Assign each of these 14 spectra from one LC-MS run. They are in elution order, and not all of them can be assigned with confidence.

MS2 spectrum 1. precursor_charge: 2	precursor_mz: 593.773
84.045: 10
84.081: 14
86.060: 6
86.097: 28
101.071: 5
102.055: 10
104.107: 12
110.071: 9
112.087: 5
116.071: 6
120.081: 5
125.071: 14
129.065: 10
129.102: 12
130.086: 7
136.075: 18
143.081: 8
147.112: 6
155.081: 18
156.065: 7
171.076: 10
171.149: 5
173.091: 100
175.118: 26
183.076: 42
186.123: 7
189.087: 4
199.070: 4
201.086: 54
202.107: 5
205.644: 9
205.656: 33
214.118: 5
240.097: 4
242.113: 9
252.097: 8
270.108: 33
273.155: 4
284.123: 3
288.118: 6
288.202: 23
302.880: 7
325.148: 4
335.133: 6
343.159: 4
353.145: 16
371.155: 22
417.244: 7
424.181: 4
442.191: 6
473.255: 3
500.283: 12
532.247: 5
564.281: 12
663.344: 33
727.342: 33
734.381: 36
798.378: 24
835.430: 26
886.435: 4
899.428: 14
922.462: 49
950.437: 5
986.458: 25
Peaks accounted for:
175.118 y1
288.202 y2
417.244 y3
564.281 y4
727.342 y5
798.378 y6
899.428 y7
986.458 y8
201.086 b2
288.118 b3
500.283 y4-CH4SO
663.344 y5-CH4SO
734.381 y6-CH4SO
835.430 y7-CH4SO
922.462 y8-CH4SO
183.076 b2-H2O
270.108 b3-H2O
371.155 b4-H2O
442.191 b5-H2O
86.060 a1
173.091 a2
171.076 int ST-H2O
189.087 int ST
84.045 imm E-H2O
86.097 imm L/I
102.055 imm E
112.087 imm R-NH3
136.075 imm Y
Possible identities:
  (+26.02)-SSSTAYM(+15.99)ELR [0.85]

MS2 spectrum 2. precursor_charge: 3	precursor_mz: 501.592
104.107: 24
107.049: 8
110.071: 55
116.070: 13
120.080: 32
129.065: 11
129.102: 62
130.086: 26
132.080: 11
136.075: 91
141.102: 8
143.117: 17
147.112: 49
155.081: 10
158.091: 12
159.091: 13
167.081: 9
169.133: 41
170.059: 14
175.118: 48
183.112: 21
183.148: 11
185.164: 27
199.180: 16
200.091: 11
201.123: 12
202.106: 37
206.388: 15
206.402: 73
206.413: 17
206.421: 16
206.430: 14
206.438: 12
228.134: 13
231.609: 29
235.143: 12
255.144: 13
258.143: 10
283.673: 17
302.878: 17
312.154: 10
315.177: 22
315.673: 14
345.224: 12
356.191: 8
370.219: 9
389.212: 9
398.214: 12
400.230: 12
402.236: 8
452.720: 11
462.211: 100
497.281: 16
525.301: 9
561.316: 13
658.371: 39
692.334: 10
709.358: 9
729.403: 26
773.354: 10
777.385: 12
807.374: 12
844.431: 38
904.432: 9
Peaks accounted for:
175.118 y1
561.316 y4
658.371 y5
729.403 y6
844.431 y7
315.177 b3
158.091 b3 2+
462.211 b4
231.609 b4 2+
773.354 b7
398.214 b4-CH4SO
709.358 b7-CH4SO
312.154 int PVD
Possible identities:
  RSAM(+15.99)PVDAPLC(+57.02)LR as its M+1 isotope [0.99]

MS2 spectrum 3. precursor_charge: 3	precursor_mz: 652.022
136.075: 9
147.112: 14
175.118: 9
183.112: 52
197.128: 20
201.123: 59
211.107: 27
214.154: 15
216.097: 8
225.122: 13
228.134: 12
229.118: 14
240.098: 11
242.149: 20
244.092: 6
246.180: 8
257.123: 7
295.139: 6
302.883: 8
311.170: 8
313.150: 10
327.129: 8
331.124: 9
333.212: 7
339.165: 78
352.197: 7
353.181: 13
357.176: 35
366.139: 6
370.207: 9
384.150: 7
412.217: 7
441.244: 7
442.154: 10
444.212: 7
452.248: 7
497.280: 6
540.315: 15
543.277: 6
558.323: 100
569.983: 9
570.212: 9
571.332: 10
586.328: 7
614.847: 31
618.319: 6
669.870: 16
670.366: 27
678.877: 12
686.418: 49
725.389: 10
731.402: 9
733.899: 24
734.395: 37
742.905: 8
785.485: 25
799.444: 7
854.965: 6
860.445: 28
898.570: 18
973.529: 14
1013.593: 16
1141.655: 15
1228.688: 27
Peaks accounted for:
147.112 y1
246.180 y2
333.212 y3
558.323 y6
686.418 y7
785.485 y8
898.570 y9
1013.593 y10
1141.655 y12
571.332 y12 2+
1228.688 y13
614.847 y13 2+
678.877 y14 2+
742.905 y15 2+
799.444 y16 2+
229.118 b2
357.176 b3
540.315 y6-H2O
669.870 y14-H2O 2+
670.366 y14-NH3 2+
733.899 y15-H2O 2+
734.395 y15-NH3 2+
854.965 y17-NH3 2+
211.107 b2-H2O
339.165 b3-H2O
452.248 b4-H2O
201.123 a2
214.154 int QL-CO
216.097 int QS
228.134 int VQ
242.149 int QL
244.092 int GAD
257.123 int QQ
313.150 int PGAS
331.124 int SGAD
370.207 int QLQ
412.217 int PGASV
Possible identities:
  EVQLQQSGADLVKPGASVK [0.75]

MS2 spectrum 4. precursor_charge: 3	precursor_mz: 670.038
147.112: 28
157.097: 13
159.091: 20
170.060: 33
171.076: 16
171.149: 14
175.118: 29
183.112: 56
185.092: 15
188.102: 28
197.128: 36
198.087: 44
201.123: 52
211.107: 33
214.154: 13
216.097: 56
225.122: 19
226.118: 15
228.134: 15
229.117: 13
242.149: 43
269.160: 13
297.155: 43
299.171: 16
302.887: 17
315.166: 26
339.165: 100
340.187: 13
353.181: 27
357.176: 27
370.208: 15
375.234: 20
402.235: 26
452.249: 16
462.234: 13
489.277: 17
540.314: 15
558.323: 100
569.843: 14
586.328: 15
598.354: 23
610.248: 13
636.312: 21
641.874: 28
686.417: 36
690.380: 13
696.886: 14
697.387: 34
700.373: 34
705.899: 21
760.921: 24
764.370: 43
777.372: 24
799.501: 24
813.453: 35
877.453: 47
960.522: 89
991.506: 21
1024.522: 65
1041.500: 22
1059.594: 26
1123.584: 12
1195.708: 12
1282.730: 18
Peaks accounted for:
147.112 y1
558.323 y6
686.417 y7
569.843 y11 2+
1195.708 y12
598.354 y12 2+
1282.730 y13
641.874 y13 2+
705.899 y14 2+
229.117 b2
357.176 b3
540.314 y6-H2O
697.387 y14-NH3 2+
760.921 y15-H2O 2+
211.107 b2-H2O
339.165 b3-H2O
452.249 b4-H2O
201.123 a2
198.087 int GAS-H2O
216.097 int GAS
226.118 int PGA
315.166 int GASV
370.208 int QLQ
Possible identities:
  EVQLQQSGPE(+14.02)LVKPGASVK [0.55]
  EVQLQQSGPELVK(+14.02)PGASVK [0.05]
These differ only in where the modification sits.

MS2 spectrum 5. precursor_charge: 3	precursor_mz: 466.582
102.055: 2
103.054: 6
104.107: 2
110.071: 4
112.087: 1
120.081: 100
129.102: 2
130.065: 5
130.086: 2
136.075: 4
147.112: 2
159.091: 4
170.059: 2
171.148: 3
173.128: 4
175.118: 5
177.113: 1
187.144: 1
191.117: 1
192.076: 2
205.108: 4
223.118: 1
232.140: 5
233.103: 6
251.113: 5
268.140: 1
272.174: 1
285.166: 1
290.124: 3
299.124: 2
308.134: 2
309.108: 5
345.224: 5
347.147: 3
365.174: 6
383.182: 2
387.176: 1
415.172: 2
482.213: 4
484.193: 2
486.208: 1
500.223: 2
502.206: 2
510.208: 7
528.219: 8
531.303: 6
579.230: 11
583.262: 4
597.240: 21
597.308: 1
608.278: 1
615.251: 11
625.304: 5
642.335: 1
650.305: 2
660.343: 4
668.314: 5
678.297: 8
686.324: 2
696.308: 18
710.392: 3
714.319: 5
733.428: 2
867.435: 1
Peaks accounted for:
175.118 y1
232.140 y2
345.224 y3
531.303 y4
660.343 y5
285.166 b2
625.304 b6
867.435 b8
642.335 y5-H2O
268.140 b2-NH3
608.278 b6-NH3
597.308 a6
102.055 imm E
112.087 imm R-NH3
159.091 imm W
Possible identities:
  QRPGQ(+0.98)GLEWIGR [0.75]
  QSHGKSLEWIGR [0.10]
More than one sequence is compatible with the scan.

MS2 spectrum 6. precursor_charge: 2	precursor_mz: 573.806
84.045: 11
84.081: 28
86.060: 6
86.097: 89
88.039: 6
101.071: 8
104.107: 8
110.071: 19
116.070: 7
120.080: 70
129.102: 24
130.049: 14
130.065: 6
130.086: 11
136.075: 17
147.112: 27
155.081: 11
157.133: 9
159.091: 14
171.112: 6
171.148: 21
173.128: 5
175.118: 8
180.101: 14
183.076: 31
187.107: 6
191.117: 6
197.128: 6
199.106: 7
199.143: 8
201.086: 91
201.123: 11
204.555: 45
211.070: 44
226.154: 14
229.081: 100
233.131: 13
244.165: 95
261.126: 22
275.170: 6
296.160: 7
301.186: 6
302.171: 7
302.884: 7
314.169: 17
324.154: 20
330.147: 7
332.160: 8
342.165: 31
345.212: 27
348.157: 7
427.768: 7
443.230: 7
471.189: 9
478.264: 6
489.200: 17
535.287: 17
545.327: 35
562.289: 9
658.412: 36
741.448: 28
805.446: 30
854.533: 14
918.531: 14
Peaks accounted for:
147.112 y1
244.165 y2
345.212 y3
545.327 y5
658.412 y6
805.446 y7
918.531 y8
229.081 b2
342.165 b3
489.200 b4
129.102 y1-H2O
130.086 y1-NH3
226.154 y2-H2O
741.448 y7-CH4SO
854.533 y8-CH4SO
211.070 b2-H2O
324.154 b3-H2O
471.189 b4-H2O
130.049 a1
201.086 a2
314.169 a3
171.112 int TP-CO
173.128 int IS-CO
199.106 int TP
201.123 int IS
233.131 int LM(+15.99)-CO
261.126 int LM(+15.99)
302.171 int SLT
330.147 int M(+15.99)IS-H2O
332.160 int ALM(+15.99)
348.157 int M(+15.99)IS
84.081 imm K-NH3
86.097 imm L/I
88.039 imm D
Possible identities:
  (+42.01)-DALM(+15.99)ISLTPK [0.60]

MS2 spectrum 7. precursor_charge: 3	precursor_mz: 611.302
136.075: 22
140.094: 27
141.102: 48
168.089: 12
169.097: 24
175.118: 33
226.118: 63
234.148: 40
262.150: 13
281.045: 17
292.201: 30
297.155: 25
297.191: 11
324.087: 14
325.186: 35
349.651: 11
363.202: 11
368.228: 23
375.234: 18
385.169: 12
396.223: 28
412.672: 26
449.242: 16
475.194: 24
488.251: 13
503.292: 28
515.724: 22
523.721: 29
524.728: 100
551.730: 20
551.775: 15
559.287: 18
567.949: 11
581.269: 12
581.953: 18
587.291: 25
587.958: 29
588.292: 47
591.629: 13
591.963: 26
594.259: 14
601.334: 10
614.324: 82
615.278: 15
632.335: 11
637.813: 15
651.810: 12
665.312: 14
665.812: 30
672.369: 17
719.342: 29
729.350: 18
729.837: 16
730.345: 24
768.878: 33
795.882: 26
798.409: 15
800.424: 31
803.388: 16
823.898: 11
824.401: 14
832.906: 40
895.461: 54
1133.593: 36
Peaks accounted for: none made
Possible identities: no peptide assigned

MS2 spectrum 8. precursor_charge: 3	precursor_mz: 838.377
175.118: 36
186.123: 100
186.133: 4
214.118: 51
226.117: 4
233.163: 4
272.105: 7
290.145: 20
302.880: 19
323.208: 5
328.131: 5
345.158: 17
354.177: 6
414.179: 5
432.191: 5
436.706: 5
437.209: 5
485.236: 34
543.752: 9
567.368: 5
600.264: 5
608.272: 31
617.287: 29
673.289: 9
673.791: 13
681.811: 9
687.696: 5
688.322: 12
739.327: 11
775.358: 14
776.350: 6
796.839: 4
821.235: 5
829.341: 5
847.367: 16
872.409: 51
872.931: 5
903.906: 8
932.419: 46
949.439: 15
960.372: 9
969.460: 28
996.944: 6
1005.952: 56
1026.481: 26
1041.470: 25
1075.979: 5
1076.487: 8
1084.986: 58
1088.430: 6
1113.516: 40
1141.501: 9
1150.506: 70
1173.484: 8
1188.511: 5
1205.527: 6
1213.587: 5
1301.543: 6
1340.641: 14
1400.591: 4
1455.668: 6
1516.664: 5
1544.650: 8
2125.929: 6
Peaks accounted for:
175.118 y1
290.145 y2
617.287 y5
688.322 y6
775.358 y7
872.409 y8
436.706 y8 2+
969.460 y9
485.236 y9 2+
1026.481 y10
1113.516 y11
1340.641 y13
739.327 y14 2+
796.839 y15 2+
847.367 y16 2+
903.906 y17 2+
932.419 y18 2+
1005.952 y19 2+
1041.470 y20 2+
1084.986 y21 2+
1150.506 y22 2+
214.118 b2
345.158 b3
432.191 b4
1173.484 b11
1301.543 b12
1544.650 b15
600.264 y5-NH3
996.944 y19-H2O 2+
1075.979 y21-H2O 2+
1141.501 y22-H2O 2+
328.131 b3-NH3
414.179 b4-H2O
186.123 a2
1516.664 a15
437.209 y8 2+ isotope
1076.487 y21-H2O 2+ isotope
Possible identities:
  NVMSAFGLTDDQVSGPPSAPTEDR with a sodium ion in place of a proton (+21.982 Da) (unlocalised) [0.90]

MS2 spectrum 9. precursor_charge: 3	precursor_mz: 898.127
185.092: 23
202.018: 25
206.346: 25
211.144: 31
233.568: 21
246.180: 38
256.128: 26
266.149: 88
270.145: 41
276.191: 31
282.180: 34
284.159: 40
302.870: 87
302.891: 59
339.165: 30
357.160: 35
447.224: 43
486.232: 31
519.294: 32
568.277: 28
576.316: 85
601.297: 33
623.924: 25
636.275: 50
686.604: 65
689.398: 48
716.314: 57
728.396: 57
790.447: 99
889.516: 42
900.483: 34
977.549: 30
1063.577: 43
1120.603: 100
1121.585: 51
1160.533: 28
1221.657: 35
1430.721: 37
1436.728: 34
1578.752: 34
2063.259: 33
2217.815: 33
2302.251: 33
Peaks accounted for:
246.180 y2
519.294 y4
576.316 y5
689.398 y6
790.447 y7
889.516 y8
1063.577 y10
1120.603 y11
1221.657 y12
1436.728 y15
270.145 b3
900.483 b9
1578.752 y16-H2O
339.165 b4-H2O
601.297 b6-H2O
256.128 int APS
266.149 int PSV-H2O
282.180 int PLA
284.159 int PSV
357.160 int PVC(+57.02)
447.224 int PSVY
Possible identities:
  TAPSVYPLAPVC(+57.02)GGTTGSSVTLGC(+57.02)LVK [0.90]

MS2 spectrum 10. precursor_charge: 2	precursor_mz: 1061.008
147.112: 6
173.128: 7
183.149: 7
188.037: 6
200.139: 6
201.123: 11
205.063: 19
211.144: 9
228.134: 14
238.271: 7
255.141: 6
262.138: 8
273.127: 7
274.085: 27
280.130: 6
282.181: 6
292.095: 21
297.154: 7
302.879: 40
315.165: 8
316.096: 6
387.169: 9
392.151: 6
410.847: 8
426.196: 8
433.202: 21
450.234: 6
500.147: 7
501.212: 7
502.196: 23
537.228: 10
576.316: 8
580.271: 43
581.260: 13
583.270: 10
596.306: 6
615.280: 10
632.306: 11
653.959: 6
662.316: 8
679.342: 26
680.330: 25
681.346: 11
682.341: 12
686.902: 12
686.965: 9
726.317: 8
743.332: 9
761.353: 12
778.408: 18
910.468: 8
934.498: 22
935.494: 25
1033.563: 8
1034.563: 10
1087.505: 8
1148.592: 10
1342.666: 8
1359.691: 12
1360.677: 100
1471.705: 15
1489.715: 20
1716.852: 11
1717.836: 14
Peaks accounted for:
147.112 y1
262.138 y2
433.202 y4
580.271 y5
679.342 y6
778.408 y7
934.498 y9
1033.563 y10
1148.592 y11
1360.677 y13
1489.715 y14
1716.852 y16
205.063 b2
292.095 b3
632.306 b6
761.353 b7
662.316 y6-NH3
1342.666 y13-H2O
1471.705 y14-H2O
274.085 b3-H2O
387.169 b4-H2O
501.212 b5-H2O
502.196 b5-NH3
615.280 b6-NH3
743.332 b7-H2O
173.128 int SL-CO
200.139 int LN-CO
201.123 int SL
228.134 int LN
297.154 int SLN-H2O
315.165 int SLN
583.270 int PDN(+0.98)VGV
935.494 y9 isotope
1034.563 y10 isotope
Possible identities:
  GM(+15.99)SLNLEPDN(+0.98)VGVVVFGNDK [0.98]

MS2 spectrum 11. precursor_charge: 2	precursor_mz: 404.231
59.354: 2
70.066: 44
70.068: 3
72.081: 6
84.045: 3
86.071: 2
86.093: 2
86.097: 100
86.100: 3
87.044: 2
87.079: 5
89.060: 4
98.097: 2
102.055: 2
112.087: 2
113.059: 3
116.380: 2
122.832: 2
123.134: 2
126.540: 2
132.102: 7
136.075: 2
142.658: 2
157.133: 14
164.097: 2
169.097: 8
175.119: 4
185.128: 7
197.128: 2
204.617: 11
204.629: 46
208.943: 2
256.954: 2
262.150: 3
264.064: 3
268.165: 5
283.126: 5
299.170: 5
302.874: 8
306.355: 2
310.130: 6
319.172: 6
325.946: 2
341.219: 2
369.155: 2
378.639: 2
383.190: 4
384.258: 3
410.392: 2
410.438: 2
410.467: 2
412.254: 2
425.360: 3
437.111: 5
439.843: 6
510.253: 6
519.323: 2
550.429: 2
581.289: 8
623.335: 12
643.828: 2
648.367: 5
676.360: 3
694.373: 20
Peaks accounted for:
132.102 y1
283.126 y2
623.335 y5
694.373 y6
185.128 b2
299.170 b3
412.254 b4
676.360 b6
157.133 a2
384.258 a4
648.367 a6
341.219 int NLI
86.097 imm L/I
Possible identities:
  LANLIEI with a sodium ion in place of a proton (+21.982 Da) (unlocalised) [0.90]

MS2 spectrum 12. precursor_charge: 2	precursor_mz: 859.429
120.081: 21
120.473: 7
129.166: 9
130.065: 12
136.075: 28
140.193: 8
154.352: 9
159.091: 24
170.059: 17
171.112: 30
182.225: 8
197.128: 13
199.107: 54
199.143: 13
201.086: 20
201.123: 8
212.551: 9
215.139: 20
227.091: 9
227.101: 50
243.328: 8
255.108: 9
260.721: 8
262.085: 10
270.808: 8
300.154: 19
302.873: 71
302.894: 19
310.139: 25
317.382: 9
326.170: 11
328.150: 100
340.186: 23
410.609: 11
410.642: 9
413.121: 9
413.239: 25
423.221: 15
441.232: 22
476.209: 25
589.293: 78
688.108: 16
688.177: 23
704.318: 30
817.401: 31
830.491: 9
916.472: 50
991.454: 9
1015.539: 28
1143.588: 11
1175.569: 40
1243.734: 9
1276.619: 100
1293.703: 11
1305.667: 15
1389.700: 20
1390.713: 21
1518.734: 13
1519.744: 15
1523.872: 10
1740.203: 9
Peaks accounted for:
916.472 y7
1175.569 y9
171.112 b2
300.154 b3
413.239 b4
Possible identities:
  GLELEVC(+57.02)ENELQRK as its M+1 isotope [0.45]

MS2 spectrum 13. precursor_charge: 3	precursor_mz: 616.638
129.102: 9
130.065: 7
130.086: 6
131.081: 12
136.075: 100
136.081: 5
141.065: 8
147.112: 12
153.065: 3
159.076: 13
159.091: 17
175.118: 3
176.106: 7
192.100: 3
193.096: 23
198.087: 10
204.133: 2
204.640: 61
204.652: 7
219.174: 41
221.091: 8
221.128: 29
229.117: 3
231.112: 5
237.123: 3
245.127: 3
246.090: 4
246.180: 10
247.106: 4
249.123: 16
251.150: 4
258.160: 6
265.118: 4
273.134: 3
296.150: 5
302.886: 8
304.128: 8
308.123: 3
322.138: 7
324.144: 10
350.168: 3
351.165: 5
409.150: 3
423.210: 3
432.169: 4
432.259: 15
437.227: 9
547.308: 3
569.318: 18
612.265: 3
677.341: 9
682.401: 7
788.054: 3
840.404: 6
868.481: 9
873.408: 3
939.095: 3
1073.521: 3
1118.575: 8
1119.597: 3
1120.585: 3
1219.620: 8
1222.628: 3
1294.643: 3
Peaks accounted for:
147.112 y1
246.180 y2
432.259 y3
569.318 y4
682.401 y5
868.481 y6
159.076 b2
129.102 y1-H2O
130.086 y1-NH3
141.065 b2-H2O
198.087 b3-H2O
131.081 a2
304.128 int GYT-H2O
308.123 int SGY
322.138 int GYT
350.168 int TFT
423.210 int HWV
437.227 int HWI
136.075 imm Y
159.091 imm W
Possible identities:
  ASGYTFTDHWIHWVK [0.85]

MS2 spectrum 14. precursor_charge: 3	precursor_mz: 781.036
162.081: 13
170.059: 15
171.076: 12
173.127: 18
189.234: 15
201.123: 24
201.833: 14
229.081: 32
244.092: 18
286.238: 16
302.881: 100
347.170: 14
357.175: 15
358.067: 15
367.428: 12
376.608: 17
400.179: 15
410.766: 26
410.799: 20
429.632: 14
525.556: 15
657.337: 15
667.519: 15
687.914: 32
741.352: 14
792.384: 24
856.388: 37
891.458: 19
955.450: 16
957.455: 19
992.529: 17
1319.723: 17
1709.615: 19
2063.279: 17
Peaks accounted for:
741.352 y6
856.388 y7
955.450 y8
357.175 b3
792.384 y7-CH4SO
891.458 y8-CH4SO
Possible identities:
  INEFSISSFC(+57.02)TVVDVM(+15.99)NFSK as its M+1 isotope [0.60]

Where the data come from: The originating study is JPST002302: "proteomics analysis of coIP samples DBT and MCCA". The sample material stems from Mus musculus. The sample: genotype: wild type; treatment: IgG control pull-down. Proteins were cut into peptides with trypsin. For these measurements the instrument was Q Exactive and fragmentation was done by HCD.